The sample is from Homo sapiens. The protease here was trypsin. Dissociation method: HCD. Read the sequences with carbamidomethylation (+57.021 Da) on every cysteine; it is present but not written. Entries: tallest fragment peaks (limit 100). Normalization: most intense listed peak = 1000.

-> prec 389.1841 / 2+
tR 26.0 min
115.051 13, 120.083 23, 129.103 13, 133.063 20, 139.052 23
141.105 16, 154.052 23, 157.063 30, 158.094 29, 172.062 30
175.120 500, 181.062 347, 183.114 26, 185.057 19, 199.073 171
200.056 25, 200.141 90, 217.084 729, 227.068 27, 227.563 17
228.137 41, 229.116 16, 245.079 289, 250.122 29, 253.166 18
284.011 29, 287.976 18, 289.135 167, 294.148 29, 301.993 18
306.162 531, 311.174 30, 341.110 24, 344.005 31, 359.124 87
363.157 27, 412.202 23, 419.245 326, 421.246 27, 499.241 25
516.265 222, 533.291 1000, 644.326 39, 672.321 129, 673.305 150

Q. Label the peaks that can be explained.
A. 175.120 (y1) | 306.162 (y2) | 419.245 (y3) | 533.291 (y4) | 245.079 (b2) | 359.124 (b3) | 158.094 (y1-17) | 289.135 (y2-17) | 516.265 (y4-17) | 644.326 (y5-18) | 227.068 (b2-18) | 341.110 (b3-18) | 217.084 (a2) | 200.141 (int(NI-28)) | 228.137 (int(NI))

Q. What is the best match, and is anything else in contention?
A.
* DENIMR [90%]

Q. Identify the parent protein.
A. A-type potassium channel modulatory protein KCNIP2 (KCNIP2, Q9NS61), residues 256 to 261; the same sequence is also encoded elsewhere (other genes: 1).

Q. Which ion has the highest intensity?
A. For m/z 533.291, the assignment is y4: the last 4 residues (NIMR), charge 1+.

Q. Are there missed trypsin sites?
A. None were missed.